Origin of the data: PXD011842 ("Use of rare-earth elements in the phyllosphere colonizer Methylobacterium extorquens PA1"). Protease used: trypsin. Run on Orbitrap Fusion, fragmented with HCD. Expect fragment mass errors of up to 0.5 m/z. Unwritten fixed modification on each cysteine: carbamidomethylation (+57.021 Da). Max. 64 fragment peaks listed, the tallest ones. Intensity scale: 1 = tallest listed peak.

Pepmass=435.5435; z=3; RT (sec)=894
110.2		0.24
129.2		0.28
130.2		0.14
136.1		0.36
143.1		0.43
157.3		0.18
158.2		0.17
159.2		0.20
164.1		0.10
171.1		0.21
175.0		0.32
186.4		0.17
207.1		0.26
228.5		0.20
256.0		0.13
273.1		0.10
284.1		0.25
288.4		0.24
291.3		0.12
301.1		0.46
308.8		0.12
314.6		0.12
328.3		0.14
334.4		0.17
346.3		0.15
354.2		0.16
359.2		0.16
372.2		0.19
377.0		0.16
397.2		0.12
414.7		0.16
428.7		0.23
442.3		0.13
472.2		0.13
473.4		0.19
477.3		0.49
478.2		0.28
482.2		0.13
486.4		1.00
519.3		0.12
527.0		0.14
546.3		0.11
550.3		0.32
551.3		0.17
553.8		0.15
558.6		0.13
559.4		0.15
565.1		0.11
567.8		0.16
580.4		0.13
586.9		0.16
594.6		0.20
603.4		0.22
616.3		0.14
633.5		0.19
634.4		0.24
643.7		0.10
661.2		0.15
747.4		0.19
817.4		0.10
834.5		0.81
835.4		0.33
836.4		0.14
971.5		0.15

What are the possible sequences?
VAYHSNCNALR (99%)

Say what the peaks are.
175.0 y1 +R, 288.4 y2 +L, 359.2 y3 +A, 473.4 y4 +N, 633.5 y5 +C, 747.4 y6 +N, 834.5 y7 +S, 971.5 y8 +H, 486.4 y8++, 567.8 y9++ +Y, 603.4 y10++ +A, 171.1 b2 +VA, 334.4 b3 +Y, 477.3 y8-H2O++, 143.1 a2, 110.2 Imm-H, 136.1 Imm-Y, 835.4 y7 isotope

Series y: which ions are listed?
y1, y2, y3, y4, y5, y6, y7, y8, y9 and y10.

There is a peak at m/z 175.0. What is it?
m/z 175.0 is assigned as y1, that is, the last residue (R), charge 1+.

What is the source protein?
Fe-S oxidoreductase (BK022_27145, A0A1S1NNU6), residues 128 to 138 (shared; other genes: 1).

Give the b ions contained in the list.
b2 and b3.